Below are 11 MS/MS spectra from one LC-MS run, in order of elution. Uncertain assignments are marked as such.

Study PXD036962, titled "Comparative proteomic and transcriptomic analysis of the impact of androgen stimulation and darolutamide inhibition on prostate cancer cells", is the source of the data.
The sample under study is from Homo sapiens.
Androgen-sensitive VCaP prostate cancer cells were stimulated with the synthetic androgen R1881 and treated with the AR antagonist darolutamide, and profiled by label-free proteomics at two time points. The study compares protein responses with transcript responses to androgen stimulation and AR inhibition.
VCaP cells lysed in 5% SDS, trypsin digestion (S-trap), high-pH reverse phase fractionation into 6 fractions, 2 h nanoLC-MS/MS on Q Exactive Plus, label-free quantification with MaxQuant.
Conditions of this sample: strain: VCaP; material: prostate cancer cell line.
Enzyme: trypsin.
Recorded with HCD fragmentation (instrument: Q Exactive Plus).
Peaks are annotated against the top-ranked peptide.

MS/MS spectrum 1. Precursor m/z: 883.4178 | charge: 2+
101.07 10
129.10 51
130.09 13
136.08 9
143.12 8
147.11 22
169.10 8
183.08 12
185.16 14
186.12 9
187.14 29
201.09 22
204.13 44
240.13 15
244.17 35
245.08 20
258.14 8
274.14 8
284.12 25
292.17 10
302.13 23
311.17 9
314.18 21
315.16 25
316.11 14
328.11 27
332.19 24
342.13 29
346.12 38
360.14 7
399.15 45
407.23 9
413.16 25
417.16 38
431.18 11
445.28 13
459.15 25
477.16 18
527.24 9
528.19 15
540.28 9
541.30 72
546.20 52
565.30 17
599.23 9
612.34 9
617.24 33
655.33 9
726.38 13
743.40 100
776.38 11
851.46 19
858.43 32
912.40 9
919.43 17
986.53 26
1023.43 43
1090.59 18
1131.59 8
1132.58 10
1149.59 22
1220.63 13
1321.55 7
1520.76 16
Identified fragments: immonium Q (101.07), y1-H2O (129.10), y1-NH3 (130.09), immonium Y (136.08), y1 (147.11), b2-H2O (183.08), y2-H2O (186.12), b2 (201.09), y2 (204.13), internal DE (245.08), a3 (274.14), b3-H2O (284.12), internal YK (292.17), b3 (302.13), y3-H2O (314.18), y3-NH3 (315.16), internal DEA (316.11), internal TDE-H2O (328.11), y3 (332.19), internal TDE (346.12), b4-H2O (399.15), b4 (417.16), y4 (445.28), internal PSNLQ (540.28), b5 (546.20), b6-H2O (599.23), b6 (617.24), y7-NH3 (726.38), y7 (743.40), y8 (858.43), y9 (986.53), b9 (1023.43), y10 (1149.59), y11 (1220.63), b12 (1321.55)
Matches:
- (fo)-TATDEAYKDPSNLQGK (0.90)
PTMs: formylation on the N-terminus
Elemental formula: C74H116N20O30
Monoisotopic mass: 1764.8166 Da
Bond coverage: 12 of 15
Protein: Spectrin alpha chain, non-erythrocytic 1 (SPTAN1, Q13813)
Taxon: Homo sapiens

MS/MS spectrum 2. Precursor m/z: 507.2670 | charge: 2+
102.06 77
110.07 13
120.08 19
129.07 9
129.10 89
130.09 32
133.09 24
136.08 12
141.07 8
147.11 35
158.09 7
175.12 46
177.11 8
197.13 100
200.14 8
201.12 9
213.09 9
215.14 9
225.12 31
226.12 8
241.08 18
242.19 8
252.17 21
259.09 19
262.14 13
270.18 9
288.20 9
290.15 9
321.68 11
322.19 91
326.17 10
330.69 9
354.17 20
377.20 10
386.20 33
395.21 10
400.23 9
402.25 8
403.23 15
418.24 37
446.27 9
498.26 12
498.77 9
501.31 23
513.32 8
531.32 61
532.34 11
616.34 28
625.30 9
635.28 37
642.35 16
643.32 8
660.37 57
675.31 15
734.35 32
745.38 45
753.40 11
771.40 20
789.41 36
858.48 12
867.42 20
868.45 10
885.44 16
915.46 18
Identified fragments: nothing assigned
Matches: unidentified

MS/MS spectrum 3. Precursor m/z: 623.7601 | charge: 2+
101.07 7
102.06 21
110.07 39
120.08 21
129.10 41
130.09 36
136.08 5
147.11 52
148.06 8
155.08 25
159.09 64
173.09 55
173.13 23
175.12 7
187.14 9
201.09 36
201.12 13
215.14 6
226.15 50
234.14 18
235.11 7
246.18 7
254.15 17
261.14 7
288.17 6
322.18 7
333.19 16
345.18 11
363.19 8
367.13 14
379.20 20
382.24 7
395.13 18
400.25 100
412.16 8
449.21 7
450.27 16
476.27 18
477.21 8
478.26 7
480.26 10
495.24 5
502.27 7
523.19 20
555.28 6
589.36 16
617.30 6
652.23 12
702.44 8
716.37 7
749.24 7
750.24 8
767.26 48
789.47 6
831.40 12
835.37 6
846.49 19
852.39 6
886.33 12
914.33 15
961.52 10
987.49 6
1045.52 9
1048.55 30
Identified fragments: immonium Q (101.07), immonium E (102.06), immonium H (110.07), immonium F (120.08), y1-H2O (129.10), y1-NH3 (130.09), y1 (147.11), immonium W (159.09), y2 (333.19), a3 (367.13), b3 (395.13), y3 (480.26), b4 (523.19), b5 (652.23), b6-H2O (749.24), b6-NH3 (750.24), b6 (767.26), y6-NH3 (835.37), y6 (852.39), a7 (886.33), b7 (914.33)
Matches:
- (fo)-NDHQEDFWK (0.80)
- another sequence or form (0.20)

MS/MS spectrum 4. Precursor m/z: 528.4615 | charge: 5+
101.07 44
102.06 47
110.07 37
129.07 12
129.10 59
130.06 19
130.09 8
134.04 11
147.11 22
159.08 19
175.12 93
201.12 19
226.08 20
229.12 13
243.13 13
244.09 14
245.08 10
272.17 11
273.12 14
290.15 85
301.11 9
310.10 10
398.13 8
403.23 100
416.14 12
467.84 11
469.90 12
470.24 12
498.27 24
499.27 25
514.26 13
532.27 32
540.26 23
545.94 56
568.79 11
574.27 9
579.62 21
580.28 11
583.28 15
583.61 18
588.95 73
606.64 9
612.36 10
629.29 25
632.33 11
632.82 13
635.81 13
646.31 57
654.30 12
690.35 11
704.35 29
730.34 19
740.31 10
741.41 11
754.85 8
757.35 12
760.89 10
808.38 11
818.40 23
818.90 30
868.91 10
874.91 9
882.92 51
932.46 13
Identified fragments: immonium Q (101.07), immonium E (102.06), immonium H (110.07), y1 (175.12), internal ID-CO (201.12), internal NE-H2O (226.08), internal ID (229.12), internal IE (243.13), internal NE (244.09), internal DE (245.08), y2-NH3 (273.12), y2 (290.15), y3 (403.23), b12 3+ (469.90), b12 3+ isotope (470.24), y4-H2O (514.26), y4 (532.27), b14 3+ (545.94), b15 3+ (588.95), y5-NH3 (629.29), b11 2+ (635.81), y5 (646.31), b12 2+ (704.35), y6-NH3 (757.35), b13 2+ (760.89), b14 2+ (818.40), b14 2+ isotope (818.90), b15 2+ (882.92), b16 2+ (932.46)
Matches:
- KGEKEQQEAIEHIDEVQNEIDR as its M+1 isotope (0.99)
PTMs: none
Elemental formula: C109H177N33O43
Monoisotopic mass: 2636.2678 Da
Bond coverage: 11 of 21
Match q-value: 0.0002

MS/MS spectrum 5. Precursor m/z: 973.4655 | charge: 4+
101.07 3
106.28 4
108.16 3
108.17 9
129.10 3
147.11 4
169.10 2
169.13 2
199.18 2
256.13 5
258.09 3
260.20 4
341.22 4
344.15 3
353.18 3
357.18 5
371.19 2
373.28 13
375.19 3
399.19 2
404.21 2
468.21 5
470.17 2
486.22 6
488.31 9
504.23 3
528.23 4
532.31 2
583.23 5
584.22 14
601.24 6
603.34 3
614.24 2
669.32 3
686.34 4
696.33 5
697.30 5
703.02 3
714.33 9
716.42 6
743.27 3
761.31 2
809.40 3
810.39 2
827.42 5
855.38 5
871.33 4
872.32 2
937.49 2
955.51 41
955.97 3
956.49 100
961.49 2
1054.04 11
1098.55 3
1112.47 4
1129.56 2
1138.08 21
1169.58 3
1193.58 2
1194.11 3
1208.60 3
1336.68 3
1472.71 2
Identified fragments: immonium Q (101.07), y1-H2O (129.10), y1 (147.11), b3-H2O (256.13), b4-H2O (357.18), b4 (375.19), y4 (404.21), b5-H2O (486.22), b5 (504.23), y5 (532.31), y19 3+ (703.02), b7 (761.31), y17 2+ (955.97), y9 (961.49), y19 2+ (1054.04), y10 (1098.55), y31 3+ (1129.56), y21 2+ (1138.08), y11 (1169.58), y22-NH3 2+ (1193.58)
Matches:
- SSVTEPC(cam)PDSGEQLQPAPVLQEEELAHETAQKGEAK as its M+1 isotope (0.85)
- another sequence or form (0.15)
PTMs: carbamidomethylation on C7
Elemental formula: C163H261N45O63S
Monoisotopic mass: 3888.8324 Da
Bond coverage: 12 of 35
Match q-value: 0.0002
Protein: Histone-lysine N-methyltransferase KMT5B (KMT5B, Q4FZB7)
Taxon: Homo sapiens

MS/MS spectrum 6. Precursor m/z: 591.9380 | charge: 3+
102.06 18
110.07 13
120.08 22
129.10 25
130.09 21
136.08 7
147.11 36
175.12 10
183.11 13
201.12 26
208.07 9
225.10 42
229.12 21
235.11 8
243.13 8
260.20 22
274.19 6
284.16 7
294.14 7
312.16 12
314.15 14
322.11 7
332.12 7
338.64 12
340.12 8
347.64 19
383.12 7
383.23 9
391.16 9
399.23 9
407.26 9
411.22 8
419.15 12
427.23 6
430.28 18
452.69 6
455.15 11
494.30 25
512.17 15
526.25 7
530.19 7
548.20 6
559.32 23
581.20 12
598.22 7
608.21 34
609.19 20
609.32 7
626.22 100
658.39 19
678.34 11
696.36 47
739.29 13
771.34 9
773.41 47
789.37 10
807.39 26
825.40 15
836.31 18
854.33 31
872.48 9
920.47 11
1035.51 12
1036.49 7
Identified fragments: immonium H (110.07), immonium F (120.08), y1-H2O (129.10), y1-NH3 (130.09), y1 (147.11), internal ID-CO (201.12), b2 (225.10), internal ID (229.12), internal SF (235.11), y2 (260.20), internal LE(-h2o)S-H2O (294.14), internal LE(-h2o)S (312.16), b3-H2O (322.11), b3 (340.12), y3 (407.26), b8-NH3 2+ (419.15), b4 (455.15), y4 (494.30), b5 (512.17), a6 (598.22), b6-H2O (608.21), b6-NH3 (609.19), b6 (626.22), y6-H2O (678.34), y6 (696.36), y7-H2O (789.37), y7 (807.39), b8-H2O (836.31), b8 (854.33), y8 (920.47), y9 (1035.51)
Matches:
- SHDDGNIDLE(-h2o)SDSFLK (0.75)
- SHDDGNID(-h2o)LESDSFLK (0.05)
- another sequence or form (0.20)
Too few site-determining ions to place the modification firmly.
Protein: Protein SON (SON, P18583)
Taxon: Homo sapiens

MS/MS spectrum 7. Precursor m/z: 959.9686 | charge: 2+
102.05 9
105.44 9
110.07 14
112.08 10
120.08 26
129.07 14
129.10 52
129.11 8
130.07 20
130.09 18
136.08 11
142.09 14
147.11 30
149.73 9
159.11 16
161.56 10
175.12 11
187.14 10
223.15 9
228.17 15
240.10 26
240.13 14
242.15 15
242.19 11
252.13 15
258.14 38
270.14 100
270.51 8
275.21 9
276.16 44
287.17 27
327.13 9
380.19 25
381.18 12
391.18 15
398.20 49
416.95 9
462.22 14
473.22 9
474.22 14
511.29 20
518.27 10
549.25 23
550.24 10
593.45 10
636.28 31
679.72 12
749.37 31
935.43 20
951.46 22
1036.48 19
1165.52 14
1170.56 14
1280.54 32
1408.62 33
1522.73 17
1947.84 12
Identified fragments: immonium E (102.05), y1-H2O (129.10), y1-NH3 (130.09), b1 (142.09), y1 (147.11), a2 (242.15), internal LK (242.19), b2-H2O (252.13), y2-H2O (258.14), b2 (270.14), y2 (276.16), b3-H2O (380.19), b3-NH3 (381.18), y3 (391.18), b3 (398.20), y4 (462.22), internal KDET (474.22), b4 (511.29), y5 (549.25), y6 (636.28), y7 (749.37), y9 (935.43), y10 (1036.48), y11 (1165.52), b10 (1170.56), y12 (1280.54)
Matches:
- (fo)-LQQLKDETGELSSADEK (0.90)
PTMs: formylation on the N-terminus
Elemental formula: C79H131N21O34
Monoisotopic mass: 1917.9167 Da
Bond coverage: 15 of 16
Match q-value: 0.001
Protein: Regulator of nonsense transcripts 1 (UPF1, Q92900)
Taxon: Homo sapiens

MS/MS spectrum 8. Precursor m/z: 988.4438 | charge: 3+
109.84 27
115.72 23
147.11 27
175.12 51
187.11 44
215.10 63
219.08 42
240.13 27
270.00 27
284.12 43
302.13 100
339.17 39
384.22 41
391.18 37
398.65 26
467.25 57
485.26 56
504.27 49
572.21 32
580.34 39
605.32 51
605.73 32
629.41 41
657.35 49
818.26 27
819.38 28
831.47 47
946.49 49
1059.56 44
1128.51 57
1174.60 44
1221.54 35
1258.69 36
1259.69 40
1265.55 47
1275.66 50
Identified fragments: y1 (175.12), a2 (187.11), b2 (215.10), internal SM (219.08), b3-H2O (284.12), b3 (302.13), y5 (629.41), y7 (831.47), y8 (946.49), y19 2+ (1128.51), y10 (1174.60), y11 (1275.66)
Matches:
- VDSMSSVEEDDYDTLTDIDSDKNVIR as its M+2 isotope (0.90)
PTMs: none
Elemental formula: C121H193N31O53S
Monoisotopic mass: 2960.3081 Da
Bond coverage: 9 of 25
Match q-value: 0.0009
Protein: SID1 transmembrane family member 2 (SIDT2, Q8NBJ9)
Taxon: Homo sapiens

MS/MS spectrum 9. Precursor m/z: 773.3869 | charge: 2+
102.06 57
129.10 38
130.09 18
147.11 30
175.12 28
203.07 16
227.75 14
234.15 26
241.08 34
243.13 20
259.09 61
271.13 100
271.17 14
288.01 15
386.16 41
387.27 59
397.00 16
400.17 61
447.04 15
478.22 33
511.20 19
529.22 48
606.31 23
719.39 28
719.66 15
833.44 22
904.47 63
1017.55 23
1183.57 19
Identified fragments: immonium E (102.06), y1-H2O (129.10), y1-NH3 (130.09), y1 (147.11), y2 (234.15), internal EE-H2O (241.08), a2 (243.13), internal EE (259.09), b2 (271.13), b3 (400.17), y4 (478.22), b4-H2O (511.20), b4 (529.22), y5 (606.31), y6 (719.39), y7 (833.44), y8 (904.47), y9 (1017.55), b10 (1183.57)
Matches:
- (fo)-LEEELANLKDESK (0.90)
PTMs: formylation on the N-terminus
Elemental formula: C65H108N16O27
Monoisotopic mass: 1544.7570 Da
Bond coverage: 11 of 12
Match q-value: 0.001
Protein: Golgin subfamily B member 1 (GOLGB1, Q14789)
Taxon: Homo sapiens

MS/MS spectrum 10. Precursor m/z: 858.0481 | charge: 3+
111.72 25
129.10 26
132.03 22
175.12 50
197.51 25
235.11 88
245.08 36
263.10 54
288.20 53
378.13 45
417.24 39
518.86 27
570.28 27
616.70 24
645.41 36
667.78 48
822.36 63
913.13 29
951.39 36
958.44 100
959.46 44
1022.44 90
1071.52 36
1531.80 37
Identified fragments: y1 (175.12), a2 (235.11), internal DE (245.08), b2 (263.10), y2 (288.20), b3 (378.13), y3 (417.24), b11 2+ (667.78), y6 (822.36), y7 (951.39), y8-CH4SO (958.44), y8 (1022.44), y9-CH4SO (1071.52)
Matches:
- DFDEKQQEANETLAEM(ox)EEELR as its M+2 isotope (0.90)
PTMs: oxidation on M16
Elemental formula: C105H164N28O45S
Monoisotopic mass: 2569.1126 Da
Bond coverage: 9 of 20
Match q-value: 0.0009
Protein: Vesicle transport through interaction with t-SNAREs homolog 1B (VTI1B, Q9UEU0)
Taxon: Homo sapiens

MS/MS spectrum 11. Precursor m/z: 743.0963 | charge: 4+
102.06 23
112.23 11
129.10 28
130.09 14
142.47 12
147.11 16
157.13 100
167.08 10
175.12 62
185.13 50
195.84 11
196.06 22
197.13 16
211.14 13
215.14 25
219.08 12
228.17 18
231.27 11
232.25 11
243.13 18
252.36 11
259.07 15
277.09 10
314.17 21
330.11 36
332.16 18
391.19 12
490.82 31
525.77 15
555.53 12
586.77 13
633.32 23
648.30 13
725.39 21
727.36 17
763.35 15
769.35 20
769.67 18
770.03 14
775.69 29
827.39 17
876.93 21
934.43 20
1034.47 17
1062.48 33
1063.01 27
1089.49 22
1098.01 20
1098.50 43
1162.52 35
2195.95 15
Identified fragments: immonium E (102.06), y1-H2O (129.10), y1-NH3 (130.09), y1 (147.11), a2 (157.13), b2 (185.13), y3 2+ (197.13), b3 (314.17), internal M(ox)AI (332.16), y10 2+ (648.30), y20 3+ (775.69), y13 2+ (827.39), y14 2+ (876.93), y15 2+ (934.43), y17 2+ (1034.47), y19-H2O 2+ (1089.49), y19 2+ (1098.50), y19 (2195.95)
Matches:
- ALEM(ox)AIEAGAEDVKETEDEEERN(deam)VFK (0.60)
- another sequence or form (0.40)